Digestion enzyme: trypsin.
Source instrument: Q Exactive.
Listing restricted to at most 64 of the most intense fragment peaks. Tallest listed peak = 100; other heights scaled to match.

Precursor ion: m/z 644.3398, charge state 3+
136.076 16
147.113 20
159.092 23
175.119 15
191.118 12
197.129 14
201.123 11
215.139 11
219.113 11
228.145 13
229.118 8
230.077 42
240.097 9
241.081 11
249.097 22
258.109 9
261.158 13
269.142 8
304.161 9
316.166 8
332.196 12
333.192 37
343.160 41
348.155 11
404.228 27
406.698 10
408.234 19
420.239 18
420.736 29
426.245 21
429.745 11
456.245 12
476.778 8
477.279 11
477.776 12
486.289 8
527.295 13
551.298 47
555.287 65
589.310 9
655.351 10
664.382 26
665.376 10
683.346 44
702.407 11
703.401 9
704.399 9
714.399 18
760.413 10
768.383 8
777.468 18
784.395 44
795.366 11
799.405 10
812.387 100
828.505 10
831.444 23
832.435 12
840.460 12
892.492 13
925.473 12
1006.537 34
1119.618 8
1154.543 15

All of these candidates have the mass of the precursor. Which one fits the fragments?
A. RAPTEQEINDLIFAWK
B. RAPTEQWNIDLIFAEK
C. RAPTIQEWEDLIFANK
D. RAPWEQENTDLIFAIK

A: RAPTEQEINDLIFAWK.

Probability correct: 99%
Fragment assignments: {"812.387": "b7+", "555.287": "b5+", "551.298": "y4+", "683.346": "b6+", "784.395": "a7+", "230.077": "int. ND", "343.160": "int. IND", "333.192": "y2+", "1006.537": "y8+", "404.228": "y3+", "664.382": "y5+", "159.092": "immonium W", "426.245": "b4+", "147.113": "y1+", "408.234": "b4-H2O+", "777.468": "y6+", "1154.543": "b10+", "527.295": "a5+", "228.145": "b2+", "892.492": "y7+", "261.158": "int. IF", "456.245": "int. INDL", "191.118": "int. FA-CO", "925.473": "b8+", "332.196": "int. IFA", "795.366": "b7-NH3+", "201.123": "int. DL-CO", "219.113": "int. FA", "406.698": "b7++", "655.351": "a6+", "258.109": "int. EQ", "240.097": "int. EQ-H2O", "269.142": "b5-H2O++", "229.118": "int. DL", "1119.618": "y9+", "316.166": "y2-NH3+"}